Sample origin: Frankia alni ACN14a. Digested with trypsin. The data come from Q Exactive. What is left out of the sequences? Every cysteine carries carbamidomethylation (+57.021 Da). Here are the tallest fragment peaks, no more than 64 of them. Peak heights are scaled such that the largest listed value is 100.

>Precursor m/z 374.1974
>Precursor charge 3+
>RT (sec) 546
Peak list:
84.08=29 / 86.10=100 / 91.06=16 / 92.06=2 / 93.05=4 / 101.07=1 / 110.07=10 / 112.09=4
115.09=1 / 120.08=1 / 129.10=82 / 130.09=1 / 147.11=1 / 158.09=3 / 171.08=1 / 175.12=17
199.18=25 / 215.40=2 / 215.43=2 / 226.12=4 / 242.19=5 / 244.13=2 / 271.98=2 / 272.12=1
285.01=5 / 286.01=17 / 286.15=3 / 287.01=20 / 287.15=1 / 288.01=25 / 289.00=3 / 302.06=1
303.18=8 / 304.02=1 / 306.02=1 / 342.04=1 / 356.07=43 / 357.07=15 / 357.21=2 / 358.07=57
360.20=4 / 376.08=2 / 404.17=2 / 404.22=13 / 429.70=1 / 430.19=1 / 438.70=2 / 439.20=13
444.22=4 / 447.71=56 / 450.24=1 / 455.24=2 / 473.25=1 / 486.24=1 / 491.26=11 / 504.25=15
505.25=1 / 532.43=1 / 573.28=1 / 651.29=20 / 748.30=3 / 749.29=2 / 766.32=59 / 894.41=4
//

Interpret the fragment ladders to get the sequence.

The precursor ion (m/z 374.1974, charge 3+) has a neutral mass of 1119.570 Da.

In the y series, reading runs from the C-terminus and begins at water plus a proton (19.018):
y1 175.12: +156.10 = R
y2 303.18: +128.06 = Q
y3 404.22: +101.04 = T
y4 491.26: +87.04 = S
y5 651.29: +160.03 = C(+57.02)
y6 766.32: +115.03 = D
y7 894.41: +128.09 = K
What is left from the last y ion to MH+: 226.17 = perhaps L/I + L/I

Putting the steps together: <gap 226.17>KDCSTQR. This is not a full sequence.

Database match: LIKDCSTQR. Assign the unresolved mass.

226.17 Da is LI, whose residues add up to 226.168.
The whole peptide comes to 1119.571 Da, against 1119.570 measured.

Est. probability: 0.99
Identified fragments: 84.08: K-NH3 immonium, 86.10: L/I immonium, 101.07: Q immonium, 112.09: R-NH3 immonium, 158.09: y(1)-NH3, 175.12: y(1), 199.18: a(2), 242.19: int. IK, 244.13: int. KD, 286.15: y(2)-NH3, 303.18: y(2), 357.21: int. IKD, 404.22: y(3), 438.70: y(7)-H2O++, 439.20: y(7)-NH3++, 447.71: y(7)++, 473.25: y(4)-H2O, 491.26: y(4), 504.25: y(8)++, 651.29: y(5), 748.30: y(6)-H2O, 749.29: y(6)-NH3, 766.32: y(6), 894.41: y(7)